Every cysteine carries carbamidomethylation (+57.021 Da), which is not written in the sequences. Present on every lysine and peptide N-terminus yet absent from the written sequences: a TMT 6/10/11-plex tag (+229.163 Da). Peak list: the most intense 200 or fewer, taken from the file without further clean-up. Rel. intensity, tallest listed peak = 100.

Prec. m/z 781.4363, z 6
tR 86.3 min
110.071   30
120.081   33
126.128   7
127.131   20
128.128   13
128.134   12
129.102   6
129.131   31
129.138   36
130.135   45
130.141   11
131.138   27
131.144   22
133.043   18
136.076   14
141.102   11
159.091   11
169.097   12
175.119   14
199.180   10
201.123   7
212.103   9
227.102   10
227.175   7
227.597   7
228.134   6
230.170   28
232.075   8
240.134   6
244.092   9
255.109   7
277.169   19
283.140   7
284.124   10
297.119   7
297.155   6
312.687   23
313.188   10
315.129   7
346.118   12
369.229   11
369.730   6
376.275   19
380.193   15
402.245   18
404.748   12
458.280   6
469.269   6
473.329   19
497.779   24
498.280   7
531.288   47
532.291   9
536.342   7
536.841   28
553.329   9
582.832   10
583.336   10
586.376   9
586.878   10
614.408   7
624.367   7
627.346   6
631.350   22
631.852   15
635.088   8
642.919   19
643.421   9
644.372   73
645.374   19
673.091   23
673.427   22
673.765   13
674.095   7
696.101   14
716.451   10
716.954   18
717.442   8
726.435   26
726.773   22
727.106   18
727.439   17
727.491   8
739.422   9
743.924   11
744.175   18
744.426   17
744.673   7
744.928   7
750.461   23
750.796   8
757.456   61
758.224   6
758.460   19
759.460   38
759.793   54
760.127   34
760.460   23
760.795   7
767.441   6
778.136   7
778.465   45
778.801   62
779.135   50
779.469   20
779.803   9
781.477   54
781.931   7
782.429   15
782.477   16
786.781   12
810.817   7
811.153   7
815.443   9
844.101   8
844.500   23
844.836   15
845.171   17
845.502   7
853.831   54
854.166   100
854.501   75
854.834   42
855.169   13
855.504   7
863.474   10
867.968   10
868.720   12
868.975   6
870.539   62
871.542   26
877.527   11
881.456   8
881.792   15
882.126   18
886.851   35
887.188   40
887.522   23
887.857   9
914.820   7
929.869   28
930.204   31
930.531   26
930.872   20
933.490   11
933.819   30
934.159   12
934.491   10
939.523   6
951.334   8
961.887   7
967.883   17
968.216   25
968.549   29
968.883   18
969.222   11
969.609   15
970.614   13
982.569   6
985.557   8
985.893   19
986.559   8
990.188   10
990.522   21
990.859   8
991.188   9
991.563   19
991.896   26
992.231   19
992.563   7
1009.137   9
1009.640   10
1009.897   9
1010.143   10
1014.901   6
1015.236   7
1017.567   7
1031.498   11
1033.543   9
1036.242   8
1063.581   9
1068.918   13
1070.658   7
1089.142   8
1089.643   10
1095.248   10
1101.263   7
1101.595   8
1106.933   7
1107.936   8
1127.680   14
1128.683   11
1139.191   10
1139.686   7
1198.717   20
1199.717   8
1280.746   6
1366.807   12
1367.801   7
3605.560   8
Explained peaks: 175.119 is y1 +R | 402.245 is y3 +NL | 531.288 is y4 +E | 644.372 is y5 +L | 757.456 is y6 +L | 870.539 is y7 +I | 969.609 is y8 +V | 1070.658 is y9 +T | 1127.680 is y10 +G | 1198.717 is y11 +A | 1366.807 is y13 +PA | 536.841 is b6^2 | 586.376 is b7^2 +V | 642.919 is b8^2 +L | 716.451 is b9^2 +F | 1009.137 is b12^2 +LKD | 673.091 is b12^3 | 1089.142 is b13^2 +C | 726.435 is b13^3 | 759.460 is b14^3 +V | 778.465 is b15^3 +G | 810.817 is b16^3 +P | 853.831 is b17^3 +E | 886.851 is b18^3 +V | 929.869 is b19^3 +E | 967.883 is b20^3 +N | 991.563 is b21^3 +A | 627.346 is y5-17 | 767.441 is y15-18^2 | 141.102 is int. PA-28 | 169.097 is int. PA | 199.180 is int. LL-28 | 201.123 is int. TV | 212.103 is int. NP | 227.102 is int. PE | 227.175 is int. LL | 228.134 is int. NL | 232.075 is int. AC | 240.134 is int. PAA | 244.092 is int. EN | 283.140 is int. ANP | 284.124 is int. GPE | 297.119 is int. ENA-18 | 297.155 is int. PAAG | 315.129 is int. ENA | 346.118 is int. NAC | 120.081 is immonium F | 133.043 is immonium C(cam) | 230.170 is cleaved tag | 126.128 is reporter | 127.131 is reporter | 128.128 is reporter | 128.134 is reporter | 129.131 is reporter | 129.138 is reporter | 130.135 is reporter | 130.141 is reporter | 131.138 is reporter | 131.144 is reporter | 532.291 is y4+i | 586.878 is b7^2+i | 643.421 is b8^2+i | 645.374 is y5+i | 673.427 is b12^3+i | 673.765 is b12^3+2i | 674.095 is b12^3+3i | 726.773 is b13^3+i | 727.106 is b13^3+2i | 727.439 is b13^3+3i | 758.460 is y6+i | 759.793 is b14^3+i | 760.127 is b14^3+2i | 760.460 is b14^3+3i | 778.801 is b15^3+i | 779.135 is b15^3+2i | 779.469 is b15^3+3i | 811.153 is b16^3+i | 854.166 is b17^3+i | 854.501 is b17^3+2i | 854.834 is b17^3+3i | 871.542 is y7+i | 887.188 is b18^3+i | 887.522 is b18^3+2i | 887.857 is b18^3+3i | 930.204 is b19^3+i | 930.531 is b19^3+2i | 930.872 is b19^3+3i | 968.216 is b20^3+i | 968.549 is b20^3+2i | 968.883 is b20^3+3i | 970.614 is y8+i | 991.896 is b21^3+i | 992.231 is b21^3+2i | 992.563 is b21^3+3i | 1009.640 is b12^2+i | 1010.143 is b12^2+2i | 1089.643 is b13^2+i | 1128.683 is y10+i | 1199.717 is y11+i | 1367.801 is y13+i
Suggested sequence: SLLGKDVLFLKDCVGPEVENACANPAAGTVILLENLR (99%)
Mods: only the fixed ones
Elemental formula: C199[13C]12H351N50[15N]3O61S2
Theoretical neutral mass: 4682.5748 Da
Share of listed intensity explained: 65%
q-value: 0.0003
Protein match: Phosphoglycerate kinase 1 (Pgk1, P09411)
Species: Mus musculus
Precursor neutral mass: 4682.574 Da

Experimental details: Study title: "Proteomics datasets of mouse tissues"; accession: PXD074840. Species of origin: Mus musculus. Conditions of this sample: strain: C57BL/6N; sex: male and female mixed in TMT set. The peptides come from proteins digested with trypsin. Run on Orbitrap Exploris 240, fragmented with HCD.